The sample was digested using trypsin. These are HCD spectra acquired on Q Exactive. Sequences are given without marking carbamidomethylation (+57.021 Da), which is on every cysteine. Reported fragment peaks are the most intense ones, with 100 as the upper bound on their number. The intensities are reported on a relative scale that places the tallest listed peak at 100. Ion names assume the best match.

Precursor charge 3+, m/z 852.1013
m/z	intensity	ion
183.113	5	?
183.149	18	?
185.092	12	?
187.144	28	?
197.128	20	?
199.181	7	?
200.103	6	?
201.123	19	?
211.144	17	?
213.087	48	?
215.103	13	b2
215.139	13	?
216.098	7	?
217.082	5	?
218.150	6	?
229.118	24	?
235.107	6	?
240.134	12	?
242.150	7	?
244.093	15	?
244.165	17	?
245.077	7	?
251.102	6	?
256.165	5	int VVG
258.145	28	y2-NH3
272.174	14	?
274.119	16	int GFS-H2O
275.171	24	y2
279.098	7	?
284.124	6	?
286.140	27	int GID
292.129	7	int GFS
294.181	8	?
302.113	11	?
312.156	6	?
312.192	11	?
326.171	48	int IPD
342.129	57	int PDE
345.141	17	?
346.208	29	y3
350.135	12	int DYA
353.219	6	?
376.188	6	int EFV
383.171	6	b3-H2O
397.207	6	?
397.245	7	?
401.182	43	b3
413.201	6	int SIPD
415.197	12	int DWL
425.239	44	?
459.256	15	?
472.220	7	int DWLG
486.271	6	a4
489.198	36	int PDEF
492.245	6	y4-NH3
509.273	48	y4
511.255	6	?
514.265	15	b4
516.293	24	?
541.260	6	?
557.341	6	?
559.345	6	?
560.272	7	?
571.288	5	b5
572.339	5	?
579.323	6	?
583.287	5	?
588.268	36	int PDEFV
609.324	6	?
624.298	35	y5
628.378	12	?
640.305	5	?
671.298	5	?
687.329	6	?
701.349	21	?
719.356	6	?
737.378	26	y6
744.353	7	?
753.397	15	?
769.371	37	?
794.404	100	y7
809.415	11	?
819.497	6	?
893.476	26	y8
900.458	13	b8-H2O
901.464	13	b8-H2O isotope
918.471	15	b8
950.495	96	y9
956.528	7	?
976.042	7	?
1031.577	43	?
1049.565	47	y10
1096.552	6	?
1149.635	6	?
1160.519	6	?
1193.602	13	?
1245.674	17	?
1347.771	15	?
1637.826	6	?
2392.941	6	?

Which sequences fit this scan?
VDWLGFSIPDEFVVGVGIDYAQK (very strong)

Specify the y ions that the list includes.
y2, y3, y4, y5, y6, y7, y8, y9 and y10.

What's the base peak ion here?
The signal at m/z 794.404 is annotated y7: the last 7 residues (GIDYAQK), charge 1+.